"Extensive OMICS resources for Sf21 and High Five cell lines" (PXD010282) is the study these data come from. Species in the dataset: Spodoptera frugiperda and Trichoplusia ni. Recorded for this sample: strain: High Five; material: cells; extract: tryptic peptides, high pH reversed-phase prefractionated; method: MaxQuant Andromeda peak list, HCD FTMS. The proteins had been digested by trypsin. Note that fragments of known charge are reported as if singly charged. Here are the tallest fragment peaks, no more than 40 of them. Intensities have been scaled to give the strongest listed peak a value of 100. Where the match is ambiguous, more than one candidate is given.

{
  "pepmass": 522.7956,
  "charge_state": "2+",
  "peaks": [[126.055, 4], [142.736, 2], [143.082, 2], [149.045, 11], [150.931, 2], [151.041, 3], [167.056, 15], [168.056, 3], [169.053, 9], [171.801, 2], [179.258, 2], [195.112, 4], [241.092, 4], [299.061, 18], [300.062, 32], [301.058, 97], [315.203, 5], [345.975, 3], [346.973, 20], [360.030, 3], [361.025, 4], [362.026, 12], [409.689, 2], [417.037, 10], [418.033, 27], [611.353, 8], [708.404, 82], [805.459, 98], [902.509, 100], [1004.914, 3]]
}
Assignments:
m/z 315.20: y3
m/z 611.35: y6
m/z 708.40: y7
m/z 805.46: y8
m/z 902.51: y9
m/z 143.08: b2
m/z 195.11: internal-PP
Possible peptides:
- AAPPPPAQPAK	99%
Modified residues: none | Calculated monoisotopic mass: 1043.5764 Da | Precursor error: +0.3 ppm | Intensity explained: 51% | Bonds covered: 5 of 10 | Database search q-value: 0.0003 | Precursor neutral mass: 1043.577 Da | Residues whose order the peaks leave open: P6-Q8, P9-K11